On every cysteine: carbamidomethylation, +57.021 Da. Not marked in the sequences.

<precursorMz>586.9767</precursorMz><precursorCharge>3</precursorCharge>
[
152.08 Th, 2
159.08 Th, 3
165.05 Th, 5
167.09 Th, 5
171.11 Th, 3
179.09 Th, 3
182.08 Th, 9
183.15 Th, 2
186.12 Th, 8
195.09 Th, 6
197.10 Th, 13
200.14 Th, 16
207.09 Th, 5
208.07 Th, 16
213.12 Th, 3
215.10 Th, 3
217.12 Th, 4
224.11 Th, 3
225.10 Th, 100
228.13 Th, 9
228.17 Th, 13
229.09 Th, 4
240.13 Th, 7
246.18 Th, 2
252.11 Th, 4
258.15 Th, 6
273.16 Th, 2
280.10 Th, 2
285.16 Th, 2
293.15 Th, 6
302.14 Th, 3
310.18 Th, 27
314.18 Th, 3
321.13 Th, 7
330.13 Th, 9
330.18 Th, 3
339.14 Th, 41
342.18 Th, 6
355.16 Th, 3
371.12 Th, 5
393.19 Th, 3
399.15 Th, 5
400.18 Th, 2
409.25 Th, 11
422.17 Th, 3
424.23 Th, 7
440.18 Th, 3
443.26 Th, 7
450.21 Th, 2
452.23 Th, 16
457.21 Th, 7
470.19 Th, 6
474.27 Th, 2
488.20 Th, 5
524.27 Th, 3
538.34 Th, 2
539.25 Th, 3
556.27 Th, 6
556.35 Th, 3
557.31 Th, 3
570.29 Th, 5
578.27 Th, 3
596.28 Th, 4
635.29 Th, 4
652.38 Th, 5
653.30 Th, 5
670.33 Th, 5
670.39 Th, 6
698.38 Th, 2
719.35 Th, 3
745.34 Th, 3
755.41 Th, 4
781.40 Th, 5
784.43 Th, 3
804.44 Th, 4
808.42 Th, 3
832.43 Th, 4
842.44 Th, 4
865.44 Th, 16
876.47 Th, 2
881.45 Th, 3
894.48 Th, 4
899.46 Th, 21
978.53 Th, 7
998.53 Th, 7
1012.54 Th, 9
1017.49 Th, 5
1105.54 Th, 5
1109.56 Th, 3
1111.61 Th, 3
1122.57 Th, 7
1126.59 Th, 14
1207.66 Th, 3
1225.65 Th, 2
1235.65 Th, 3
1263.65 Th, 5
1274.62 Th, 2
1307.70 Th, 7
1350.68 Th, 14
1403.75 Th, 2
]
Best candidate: SHNIGSGKLGGNLDVKY
Probability: 0.99
Modified residues: none | Formula: C76H123N23O25 | Monoisotopic mass: 1757.9060 Da | Error: +1.3 ppm | Share of listed intensity explained: 63% | Source protein: Probable voltage-dependent anion-selective channel (vdac-1, Q21752) | Residues: 47-63 | Precursor neutral mass: 1757.908 Da
Annotation:
m/z 182.08: y1
m/z 310.18: y2
m/z 409.25: y3
m/z 524.27: y4
m/z 808.42: y7
m/z 865.44: y8
m/z 978.53: y9
m/z 1307.70: y13
m/z 474.27: y14(3+)
m/z 225.10: b2
m/z 339.14: b3
m/z 452.23: b4
m/z 596.28: b6
m/z 653.30: b7
m/z 781.40: b8
m/z 894.48: b9
m/z 1122.57: b12
m/z 1235.65: b13
m/z 1350.68: b14
m/z 293.15: y2-17
m/z 1403.75: y14-17
m/z 207.09: b2-18
m/z 321.13: b3-18
m/z 578.27: b6-18
m/z 635.29: b7-18
m/z 876.47: b9-18
m/z 1105.54: b12-17
m/z 197.10: a2
m/z 424.23: a4
m/z 1207.66: a13
m/z 171.11: internal IG
m/z 186.12: internal GK
m/z 200.14: internal NI-28
m/z 215.10: internal DV
m/z 224.11: internal HN-28
m/z 228.13: internal NI
m/z 228.17: internal VK
m/z 229.09: internal GGN
m/z 240.13: internal IGS-18
m/z 252.11: internal HN
m/z 258.15: internal IGS
m/z 273.16: internal SGK
m/z 285.16: internal NIG
m/z 330.18: internal GSGK
m/z 342.18: internal LGGN
m/z 400.18: internal GNLD

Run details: Species of origin: Caenorhabditis elegans. Recorded for this sample: strain: syp-4::ha(ie29); gfp::cosa-1(meIs8); genotype: HA-tagged SYP-4, GFP-tagged COSA-1; material: meiotic nuclei from germline; time: young adult (48 hours after L1); medium: peptone-enriched nematode growth medium with E. coli OP50; treatment: bait: anti-HA antibody (SYP-4::HA); extract: anti-HA immunoprecipitation, in-gel digestion. enzyme=chymotrypsin.